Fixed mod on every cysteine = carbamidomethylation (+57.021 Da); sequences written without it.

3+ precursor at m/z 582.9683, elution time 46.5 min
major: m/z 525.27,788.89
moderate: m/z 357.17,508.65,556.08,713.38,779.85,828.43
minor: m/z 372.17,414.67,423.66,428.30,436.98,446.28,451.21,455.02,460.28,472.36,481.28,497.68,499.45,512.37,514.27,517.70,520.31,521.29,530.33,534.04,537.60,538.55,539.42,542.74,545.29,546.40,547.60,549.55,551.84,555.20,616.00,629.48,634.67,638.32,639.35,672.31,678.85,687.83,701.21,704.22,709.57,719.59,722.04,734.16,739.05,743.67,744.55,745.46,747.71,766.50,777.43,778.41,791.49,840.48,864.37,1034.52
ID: GLSDVKM(ox)ATDPENIIK
Reliability: 0.99
Modified residues: oxidation on M7 | Formula: C74H127N19O27S | Theoretical neutral mass: 1745.8870 Da | Share of listed intensity explained: 24% | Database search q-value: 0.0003 | Measured neutral mass: 1745.883 Da | Stretches of unproven order: G1-L2, S3-V5, K6-T9, P11-K16
Labelled peaks: 357.17 -> y6^2; 472.36 -> b5; 508.65 -> b10-18^2; 713.38 -> y6; 779.85 -> y14-18^2; 788.89 -> y14^2; 828.43 -> y7; 1034.52 -> b10

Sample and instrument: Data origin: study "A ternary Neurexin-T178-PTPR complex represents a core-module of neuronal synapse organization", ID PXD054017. Species in the dataset: Mus musculus and Rattus norvegicus. The sample: material: brain membrane fraction; treatment: affinity purification with anti-CAC1A; method: Orbitrap Elite, CID top10. Peptides were produced with trypsin as the protease. Method used for fragmentation: CID. Fragments were measured at unit resolution, so match them within 0.5 m/z.